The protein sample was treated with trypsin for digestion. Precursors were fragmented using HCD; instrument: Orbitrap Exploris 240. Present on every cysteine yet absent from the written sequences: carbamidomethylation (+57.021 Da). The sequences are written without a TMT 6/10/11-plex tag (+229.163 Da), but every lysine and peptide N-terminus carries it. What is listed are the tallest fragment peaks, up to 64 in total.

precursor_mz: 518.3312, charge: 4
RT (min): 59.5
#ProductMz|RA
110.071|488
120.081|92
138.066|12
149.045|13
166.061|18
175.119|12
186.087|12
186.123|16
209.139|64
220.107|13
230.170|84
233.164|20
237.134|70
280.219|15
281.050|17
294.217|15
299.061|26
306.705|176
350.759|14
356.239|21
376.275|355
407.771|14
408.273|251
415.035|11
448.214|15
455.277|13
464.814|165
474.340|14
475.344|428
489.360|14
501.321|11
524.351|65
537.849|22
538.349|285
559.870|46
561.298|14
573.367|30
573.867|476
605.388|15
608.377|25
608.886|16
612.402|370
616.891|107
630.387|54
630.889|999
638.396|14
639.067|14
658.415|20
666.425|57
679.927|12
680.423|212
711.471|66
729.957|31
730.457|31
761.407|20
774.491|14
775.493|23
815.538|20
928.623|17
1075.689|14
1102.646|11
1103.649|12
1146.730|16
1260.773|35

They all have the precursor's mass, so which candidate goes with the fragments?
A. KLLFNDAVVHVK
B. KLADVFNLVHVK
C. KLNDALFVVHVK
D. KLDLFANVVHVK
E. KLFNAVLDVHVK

KLDLFANVVHVK, choice D. Ion types: b and y; matched: 13 for A, 10 for B, 12 for C, 20 for D and 10 for E.

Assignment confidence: 0.99
Fragment matches: 110.071 -> immonium H, 120.081 -> immonium F, 186.087 -> internal-AN, 209.139 -> internal-VH-CO, 230.170 -> cleaved tag, 237.134 -> internal-VH, 294.217 -> b1^2, 306.705 -> y3^2, 350.759 -> b2^2, 356.239 -> y4^2, 376.275 -> y1, 408.273 -> b3^2, 464.814 -> b4^2, 475.344 -> y2, 538.349 -> b5^2, 573.867 -> b6^2, 612.402 -> y3, 630.889 -> b7^2, 680.423 -> b8^2, 711.471 -> y4, 729.957 -> b9^2, 730.457 -> b9^2 iso1, 815.538 -> b3, 928.623 -> b4, 1075.689 -> b5, 1146.730 -> b6, 1260.773 -> b7